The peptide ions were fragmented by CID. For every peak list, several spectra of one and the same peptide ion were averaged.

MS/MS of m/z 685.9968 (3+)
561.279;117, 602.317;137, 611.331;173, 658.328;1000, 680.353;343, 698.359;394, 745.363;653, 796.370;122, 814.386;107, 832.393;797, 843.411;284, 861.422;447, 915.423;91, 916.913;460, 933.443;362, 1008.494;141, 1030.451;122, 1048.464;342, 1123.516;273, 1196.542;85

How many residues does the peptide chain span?
19 residues in total.

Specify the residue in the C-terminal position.
K = lysine.

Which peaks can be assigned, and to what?
- 561.279: y5
- 658.328: y6
- 745.363: y7
- 832.393: y8
- 933.443: y9
- 1048.464: y10
- 611.331: b6
- 698.359: b7
- 861.422: b8
- 1008.494: b9
- 1123.516: b10
- 814.386: y8-H2O
- 915.423: y9-H2O
- 1030.451: y10-H2O
- 680.353: b7-H2O
- 843.411: b8-H2O

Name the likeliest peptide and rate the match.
{"LPDATLSYFDTSSPDGELK": "almost certain, 98%"}

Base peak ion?
Peak at m/z 658.328, assigned y6: the last 6 residues (PDGELK), charge 1+.